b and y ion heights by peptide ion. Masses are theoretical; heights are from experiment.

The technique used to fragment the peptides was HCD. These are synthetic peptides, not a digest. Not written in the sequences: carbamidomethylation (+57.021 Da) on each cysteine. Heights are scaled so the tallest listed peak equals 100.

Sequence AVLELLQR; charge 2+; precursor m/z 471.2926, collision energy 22
BEGIN PEAKS
171.113  42% (b2)
175.119  6% (y1)
265.176  1% (y4 2+)
284.197  14% (b3)
303.178  10% (y2)
386.240  51% (y6 2+)
413.239  11% (b4)
416.262  22% (y3)
435.774  4% (y7 2+)
526.324  7% (b5)
529.346  38% (y4)
639.408  3% (b6)
658.388  51% (y5)
767.466  1% (b7)
771.472  100% (y6)
870.541  1% (y7)
END PEAKS

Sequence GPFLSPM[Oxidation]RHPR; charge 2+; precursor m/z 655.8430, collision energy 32
BEGIN PEAKS
155.081  57% (b2)
175.119  82% (y1)
272.172  86% (y2)
302.150  100% (b3)
409.231  52% (y3)
415.234  30% (b4)
502.266  32% (b5)
627.332  25% (y10 2+)
END PEAKS

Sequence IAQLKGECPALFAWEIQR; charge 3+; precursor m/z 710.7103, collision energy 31
BEGIN PEAKS
175.119  31% (y1)
185.128  18% (b2)
303.178  12% (y2)
313.187  23% (b3)
366.195  5% (y5 2+)
416.262  29% (y3)
426.271  7% (b4)
450.734  13% (b8 2+)
499.260  13% (b9 2+)
534.779  24% (b10 2+)
545.304  42% (y4)
591.321  6% (b11 2+)
731.383  92% (y5)
740.430  7% (b7)
793.413  3% (b14 2+)
802.421  79% (y6)
852.930  4% (y14 2+)
900.461  33% (b8)
909.472  3% (y15 2+)
949.489  100% (y7)
997.514  4% (b9)
1062.573  35% (y8)
1068.551  27% (b10)
1133.610  3% (y9)
1181.635  13% (b11)
1230.663  5% (y10)
END PEAKS

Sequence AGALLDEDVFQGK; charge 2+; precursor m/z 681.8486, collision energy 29
BEGIN PEAKS
129.066  10% (b2)
147.113  14% (y1)
200.103  67% (b3)
204.134  24% (y2)
313.187  63% (b4)
332.193  18% (y3)
426.271  14% (b5)
479.261  31% (y4)
525.759  3% (y9 2+)
541.298  5% (b6)
578.330  10% (y5)
582.301  8% (y10 2+)
646.330  3% (y12 2+)
670.341  4% (b7)
693.357  20% (y6)
785.368  4% (b8)
822.399  24% (y7)
937.426  100% (y8)
1050.510  69% (y9)
1163.594  9% (y10)
END PEAKS

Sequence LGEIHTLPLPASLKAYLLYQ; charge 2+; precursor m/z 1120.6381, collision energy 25
BEGIN PEAKS
147.076  9% (y1)
171.113  2% (b2)
300.155  10% (b3)
310.140  22% (y2)
413.239  3% (b4)
423.224  6% (y3)
536.308  7% (y4)
536.313  7% (b10 2+)
550.298  32% (b5)
615.348  1% (b12 2+)
651.346  52% (b6)
699.371  4% (y5)
735.938  1% (b14 2+)
764.430  100% (b7)
770.408  2% (y6)
771.456  11% (b15 2+)
852.988  15% (b16 2+)
861.483  6% (b8)
898.503  9% (y7)
909.530  24% (b17 2+)
914.522  12% (y16 2+)
966.072  39% (b18 2+)
971.064  4% (y17 2+)
974.567  48% (b9)
1011.587  2% (y8)
1035.585  1% (y18 2+)
1047.604  32% (b19 2+)
1064.096  1% (y19 2+)
1071.620  1% (b10)
1098.619  6% (y9)
1142.657  10% (b11)
1229.689  6% (b12)
1266.709  20% (y11)
1342.773  14% (b13)
1379.793  2% (y12)
1470.868  7% (b14)
1476.846  51% (y13)
1541.905  3% (b15)
1589.930  9% (y14)
1690.978  7% (y15)
1704.968  4% (b16)
1818.052  3% (b17)
1828.037  2% (y16)
1931.136  2% (b18)
END PEAKS

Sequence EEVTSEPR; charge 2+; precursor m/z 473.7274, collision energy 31
BEGIN PEAKS
175.119  11% (y1)
259.092  30% (b2)
272.172  42% (y2)
295.151  5% (y5 2+)
401.214  15% (y3)
488.246  62% (y4)
589.294  100% (y5)
688.362  48% (y6)
END PEAKS

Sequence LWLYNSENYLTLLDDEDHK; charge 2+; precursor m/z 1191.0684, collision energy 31
BEGIN PEAKS
147.113  1% (y1)
284.172  26% (y2)
300.171  100% (b2)
399.199  5% (y3)
413.255  38% (b3)
528.241  10% (y4)
576.318  3% (b4)
643.268  18% (y5)
690.361  3% (b5)
758.295  28% (y6)
871.379  34% (y7)
903.413  1% (y15 2+)
906.436  3% (b7)
984.463  23% (y8)
984.945  3% (y16 2+)
1020.479  3% (b8)
1041.487  5% (y17 2+)
1085.511  34% (y9)
1183.542  8% (b9)
1198.595  19% (y10)
1361.658  9% (y11)
1475.701  8% (y12)
1604.744  2% (y13)
1691.776  3% (y14)
1805.819  3% (y15)
END PEAKS

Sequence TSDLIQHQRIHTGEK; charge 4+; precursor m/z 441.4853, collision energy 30
BEGIN PEAKS
147.113  28% (y1)
189.087  26% (b2)
276.155  8% (y2)
304.114  10% (b3)
333.177  14% (y3)
369.200  5% (y9 3+)
398.203  1% (b7 2+)
411.886  2% (y10 3+)
420.738  5% (y7 2+)
434.225  19% (y4)
443.906  2% (b11 3+)
449.581  25% (y11 3+)
484.767  23% (y8 2+)
487.276  39% (y12 3+)
525.618  49% (y13 3+)
553.297  78% (y9 2+)
554.629  47% (y14 3+)
571.283  10% (y5)
617.326  96% (y10 2+)
665.355  17% (b11 2+)
673.868  100% (y11 2+)
684.367  5% (y6)
730.410  41% (y12 2+)
744.389  4% (b13 2+)
787.924  10% (y13 2+)
840.469  3% (y7)
968.527  5% (y8)
1105.586  5% (y9)
END PEAKS